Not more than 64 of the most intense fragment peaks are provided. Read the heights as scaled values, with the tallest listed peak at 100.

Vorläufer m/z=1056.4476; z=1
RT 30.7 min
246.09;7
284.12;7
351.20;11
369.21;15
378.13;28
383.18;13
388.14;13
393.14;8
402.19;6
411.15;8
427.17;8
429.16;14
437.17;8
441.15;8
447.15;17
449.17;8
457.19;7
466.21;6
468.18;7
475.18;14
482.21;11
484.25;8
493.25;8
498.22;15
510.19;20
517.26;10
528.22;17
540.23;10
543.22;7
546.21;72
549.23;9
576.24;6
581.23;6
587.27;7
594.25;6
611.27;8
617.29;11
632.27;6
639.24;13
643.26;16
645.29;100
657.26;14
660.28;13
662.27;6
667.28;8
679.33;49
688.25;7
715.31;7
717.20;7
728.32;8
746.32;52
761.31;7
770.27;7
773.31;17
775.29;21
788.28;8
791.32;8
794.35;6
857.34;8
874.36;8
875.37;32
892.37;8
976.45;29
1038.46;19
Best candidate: DFDPAVTEY (99%)
Error: -4.2 ppm
Explained intensity: 43%
Bonds covered: 7 of 8
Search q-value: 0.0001
Species: Homo sapiens
Precursor neutral mass: 1055.440 Da
Order taken from the database: D1-F2
Interpreted peaks: 284.12 is DPA internal | 369.21 is PAVT internal | 378.13 is b3 | 475.18 is b4 | 546.21 is b5 | 617.29 is a6 | 645.29 is b6 | 679.33 is y6 | 728.32 is b7-H2O | 746.32 is b7 | 794.35 is y7 | 857.34 is b8-H2O | 875.37 is b8

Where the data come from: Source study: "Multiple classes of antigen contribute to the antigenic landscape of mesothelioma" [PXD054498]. Source organism: Homo sapiens. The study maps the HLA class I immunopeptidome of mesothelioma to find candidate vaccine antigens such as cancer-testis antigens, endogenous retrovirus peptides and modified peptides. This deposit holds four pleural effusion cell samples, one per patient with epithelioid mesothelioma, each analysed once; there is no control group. The sample: material: pleural effusion cells; clinical group: epithelioid malignant pleural mesothelioma; extract: HLA class I peptides (W6/32 immunoprecipitation). The peptides were analyzed without enzymatic digestion. The data come from Bruker Daltonics timsTOF series.